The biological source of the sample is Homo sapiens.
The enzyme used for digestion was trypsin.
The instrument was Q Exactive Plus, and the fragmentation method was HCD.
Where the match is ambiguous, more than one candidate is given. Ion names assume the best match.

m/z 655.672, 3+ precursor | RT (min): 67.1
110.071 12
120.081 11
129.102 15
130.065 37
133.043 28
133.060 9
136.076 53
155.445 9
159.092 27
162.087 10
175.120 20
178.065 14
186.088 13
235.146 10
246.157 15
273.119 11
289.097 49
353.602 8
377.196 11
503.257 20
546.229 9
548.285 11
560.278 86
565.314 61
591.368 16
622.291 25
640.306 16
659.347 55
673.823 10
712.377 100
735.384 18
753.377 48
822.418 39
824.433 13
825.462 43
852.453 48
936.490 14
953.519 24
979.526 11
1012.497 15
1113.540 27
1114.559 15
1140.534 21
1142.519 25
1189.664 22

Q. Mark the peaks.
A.
H immonium	110.07
F immonium	120.08
C(cam) immonium	133.04
Y immonium	136.08
y1	175.12
internal C(cam)Q	289.10
b7(2+)	377.20
y5-NH3	548.29
y5	565.31
b6-H2O	622.29
b6	640.31
y6	712.38
b7-H2O	735.38
b7	753.38
y7	825.46
b8	852.45
y8-NH3	936.49
y8	953.52
b9	1012.50
y9	1113.54
b10	1140.53

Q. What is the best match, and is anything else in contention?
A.
- HTQATTLVC(cam)QIFGGYLR (confidence 99%)